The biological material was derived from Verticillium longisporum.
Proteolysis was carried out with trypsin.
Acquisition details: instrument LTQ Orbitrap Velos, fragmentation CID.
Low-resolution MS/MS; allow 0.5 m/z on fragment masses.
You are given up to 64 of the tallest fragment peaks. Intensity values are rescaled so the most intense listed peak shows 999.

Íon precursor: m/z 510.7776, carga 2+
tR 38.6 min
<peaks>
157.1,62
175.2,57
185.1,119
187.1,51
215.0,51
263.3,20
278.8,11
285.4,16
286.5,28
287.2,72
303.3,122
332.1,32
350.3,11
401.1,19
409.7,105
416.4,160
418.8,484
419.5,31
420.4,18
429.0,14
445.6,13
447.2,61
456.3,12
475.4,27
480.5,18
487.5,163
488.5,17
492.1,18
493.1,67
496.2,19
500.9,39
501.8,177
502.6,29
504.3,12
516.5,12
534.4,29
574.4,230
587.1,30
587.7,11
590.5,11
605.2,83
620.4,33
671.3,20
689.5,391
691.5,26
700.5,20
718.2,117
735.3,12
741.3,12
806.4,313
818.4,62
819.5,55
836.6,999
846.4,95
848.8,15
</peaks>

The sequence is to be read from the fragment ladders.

The precursor has m/z 510.7776 and charge 2+, which gives a neutral mass of 1019.541 Da.

Here is the y series, read from the C-terminus and starting from water plus a proton (19.018):
y1 175.2: +156.2 = R
y2 303.3: +128.1 = K/Q
y3 416.4: +113.1 = L/I
y4 487.5: +71.1 = A
y5 574.4: +86.9 = S
y6 689.5: +115.1 = D
y7 836.6: +147.1 = F
From: last y ion; to: whole peptide (MH+); difference: 183.9 = maybe A + L/I, or P + S; order not shown

Stepping through the b ions from the N-terminus, beginning from a proton (1.007):
b2 185.1: +184.1 = maybe A + L/I, or P + S; order not shown
b3 332.1: +147.0 = F
b4 447.2: +115.1 = D
b5 534.4: +87.2 = S
b6 605.2: +70.8 = A
b7 718.2: +113.0 = L/I
b8 846.4: +128.2 = K/Q
The gap from the last b ion to the whole peptide (MH+, less water) is 156.1, which corresponds to R

Reading, N- to C-terminus: (184.1 Da)FDSAL(K/Q)R (unresolved stretches are given as masses). Any L could be I.

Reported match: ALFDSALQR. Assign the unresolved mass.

184.1 Da is AL, whose residues add up to 184.121.
Whole peptide: calculated 1019.540 Da, measured 1019.541.

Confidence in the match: secure
Peak assignments: 836.6 y7 | 418.8 y7²⁺ | 689.5 y6 | 574.4 y5 | 501.8 precursor-H2O²⁺ | 487.5 y4 | 416.4 y3 | 303.3 y2 | 185.1 b2 | 718.2 b7 | 409.7 y7-H2O²⁺ | 846.4 b8 | 605.2 b6 | 447.2 b4 | 175.2 y1 | 332.1 b3 | 534.4 b5 | 475.4 y8²⁺ | 671.3 y6-H2O | 488.5 y4+i